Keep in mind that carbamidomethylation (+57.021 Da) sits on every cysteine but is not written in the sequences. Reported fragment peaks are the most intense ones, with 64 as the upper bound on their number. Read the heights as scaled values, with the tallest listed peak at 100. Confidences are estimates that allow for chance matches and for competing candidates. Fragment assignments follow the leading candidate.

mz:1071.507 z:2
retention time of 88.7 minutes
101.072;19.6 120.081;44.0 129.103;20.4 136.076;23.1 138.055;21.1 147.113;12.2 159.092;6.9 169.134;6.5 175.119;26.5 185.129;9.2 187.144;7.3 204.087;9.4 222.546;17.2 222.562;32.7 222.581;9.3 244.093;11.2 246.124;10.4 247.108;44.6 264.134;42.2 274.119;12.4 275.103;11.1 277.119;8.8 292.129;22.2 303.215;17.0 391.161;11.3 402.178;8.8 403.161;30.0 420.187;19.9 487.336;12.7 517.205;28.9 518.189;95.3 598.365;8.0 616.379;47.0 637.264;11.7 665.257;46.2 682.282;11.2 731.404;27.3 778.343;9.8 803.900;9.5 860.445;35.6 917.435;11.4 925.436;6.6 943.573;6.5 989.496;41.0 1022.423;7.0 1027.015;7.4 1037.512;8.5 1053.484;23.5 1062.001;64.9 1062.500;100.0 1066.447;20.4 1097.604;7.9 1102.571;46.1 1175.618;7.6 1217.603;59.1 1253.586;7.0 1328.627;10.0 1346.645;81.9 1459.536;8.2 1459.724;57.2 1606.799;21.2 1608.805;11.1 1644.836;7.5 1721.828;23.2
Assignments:
147.11: y(1)
303.22: y(2)
487.34: y(4)
616.38: y(5)
731.40: y(6)
860.45: y(7)
989.50: y(8)
1102.57: y(9)
1217.60: y(10)
1346.65: y(11)
1459.72: y(12)
1606.80: y(13)
803.90: y(13)++
1721.83: y(14)
925.44: y(15)++
292.13: b(2)
420.19: b(3)
682.28: b(5)
129.10: y(1)-H2O
598.37: y(5)-H2O
1328.63: y(11)-H2O
274.12: b(2)-H2O
275.10: b(2)-NH3
402.18: b(3)-H2O
403.16: b(3)-NH3
517.21: b(4)-H2O
518.19: b(4)-NH3
665.26: b(5)-NH3
778.34: b(6)-NH3
101.07: a(1)
264.13: a(2)
1062.00: prec-H2O++
1062.50: prec-NH3++
185.13: AI internal
244.09: QD internal
391.16: QDF internal
120.08: F immonium
136.08: Y immonium
First choice: QYQDFLEDLEEDEAIRK isolated at M+1 (probable)
Modifications: none
Matched intensity: 77%
Cleavages seen: 14 of 16
Source protein: 60S ribosomal export protein NMD3 (NMD3, Q96D46)
Protein positions: 438-454
Organism: Homo sapiens
Neutral mass: 2140.999 Da (M+1 peak)

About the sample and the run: organism=Homo sapiens. Sample details: material: bladder tissue; method: LC-MS/MS, Q Exactive HF. Digestion protease: trypsin. Fragmentation used: HCD.